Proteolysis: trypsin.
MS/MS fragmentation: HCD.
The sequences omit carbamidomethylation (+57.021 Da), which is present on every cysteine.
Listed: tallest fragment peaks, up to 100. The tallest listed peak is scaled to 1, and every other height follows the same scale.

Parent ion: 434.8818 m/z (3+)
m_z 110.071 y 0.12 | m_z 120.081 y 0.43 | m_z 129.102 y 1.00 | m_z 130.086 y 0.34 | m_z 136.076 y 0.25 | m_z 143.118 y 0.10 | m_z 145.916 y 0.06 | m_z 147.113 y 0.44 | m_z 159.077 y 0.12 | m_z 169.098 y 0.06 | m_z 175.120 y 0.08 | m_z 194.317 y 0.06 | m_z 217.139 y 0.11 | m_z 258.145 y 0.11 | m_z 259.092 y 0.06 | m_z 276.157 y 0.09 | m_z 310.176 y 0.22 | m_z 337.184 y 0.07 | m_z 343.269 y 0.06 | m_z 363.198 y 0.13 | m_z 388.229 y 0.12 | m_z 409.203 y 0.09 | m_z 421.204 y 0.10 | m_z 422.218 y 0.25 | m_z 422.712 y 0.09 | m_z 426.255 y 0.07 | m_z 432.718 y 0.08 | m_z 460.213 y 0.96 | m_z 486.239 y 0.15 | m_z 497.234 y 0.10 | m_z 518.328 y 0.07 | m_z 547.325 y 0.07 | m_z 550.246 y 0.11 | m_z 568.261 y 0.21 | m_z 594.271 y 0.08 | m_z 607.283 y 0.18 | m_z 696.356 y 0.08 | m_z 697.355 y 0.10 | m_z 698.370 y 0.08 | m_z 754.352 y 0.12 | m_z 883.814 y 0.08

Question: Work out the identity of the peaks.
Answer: 147.113 is y1 +K; 310.176 is y2 +Y; 568.261 is y4 +EE; 696.356 is y5 +K; 422.218 is y6++ +F; 460.213 is b4; 607.283 is b5 +F; 432.718 is b7++ +KE; 497.234 is b8++ +E; 129.102 is y1-H2O; 130.086 is y1-NH3; 421.204 is y3-H2O; 550.246 is y4-H2O; 258.145 is int KE; 259.092 is int EE; 120.081 is immonium F; 136.076 is immonium Y

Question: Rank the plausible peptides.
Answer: SRTDFKEEYK
ID confidence: 99%